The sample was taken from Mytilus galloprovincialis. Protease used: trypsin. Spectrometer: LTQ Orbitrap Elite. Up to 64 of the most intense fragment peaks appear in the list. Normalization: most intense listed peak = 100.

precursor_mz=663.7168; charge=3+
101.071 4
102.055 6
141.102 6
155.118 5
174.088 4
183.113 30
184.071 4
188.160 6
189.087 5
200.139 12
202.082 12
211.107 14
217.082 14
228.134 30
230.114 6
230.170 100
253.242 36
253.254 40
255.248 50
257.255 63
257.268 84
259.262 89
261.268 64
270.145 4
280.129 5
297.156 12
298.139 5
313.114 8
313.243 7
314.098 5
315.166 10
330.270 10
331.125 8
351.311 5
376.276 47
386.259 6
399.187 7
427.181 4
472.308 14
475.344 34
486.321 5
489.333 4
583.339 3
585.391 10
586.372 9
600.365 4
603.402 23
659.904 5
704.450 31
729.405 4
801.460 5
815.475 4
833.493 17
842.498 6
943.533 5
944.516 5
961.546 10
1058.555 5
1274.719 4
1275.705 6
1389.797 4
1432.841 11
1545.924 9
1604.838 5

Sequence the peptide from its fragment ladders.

At charge 3+, a precursor m/z of 663.7168 gives a neutral mass of 1988.129 Da.

The y series goes from the C-terminus, and its starting value is water plus a proton (19.018):
y1 376.276: +357.258 = K(+229.16)
y2 475.344: +99.068 = V
y3 603.402: +128.058 = Q
y4 704.450: +101.048 = T
y5 833.493: +129.043 = E
y6 961.546: +128.053 = Q
y8 1432.841: +471.295 = a gap that could be K(+229.16) + N
y9 1545.924: +113.083 = L/I
MH+ - last y ion: 443.21 = a gap, not read here

b ions: N-terminus first, starting mass one proton (1.007):
b2 228.134: +227.127 = a gap that could be A + R, or L/I + N, or Q + V
b3 315.166: +87.032 = S

Across the two ladders, b 315.166 to the complement of y 1545.924: 129.05 = E

Result: [227.127 Da]SEL[471.295 Da]QETQVK[TMT6plex], incomplete where a mass is shown. L stands for leucine or isoleucine, which have the same mass.

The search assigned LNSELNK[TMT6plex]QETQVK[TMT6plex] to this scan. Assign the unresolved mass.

LN weighs 227.127, for the gap of 227.127.
NK[TMT6plex] weighs 471.301, for the gap of 471.295.
The peptide's calculated mass is 1988.131 Da.

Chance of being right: 99%
Explained peaks:
ion	m/z
imm(Q)	101.071
imm(E)	102.055
a2	200.139
b2-NH3	211.107
b2	228.134
cleaved tag	230.170
b3-H2O	297.156
b3-NH3	298.139
NSE-H2O internal	313.114
b3	315.166
NSE internal	331.125
y1	376.276
b4-NH3	427.181
y2	475.344
y3-H2O	585.391
y3-NH3	586.372
NK[TMT6plex]Q internal	600.365
y3	603.402
y7^2	659.904
y4	704.450
NK[TMT6plex]QE internal	729.405
y5-H2O	815.475
y5	833.493
y6-H2O	943.533
y6-NH3	944.516
y6	961.546
y8	1432.841
y9	1545.924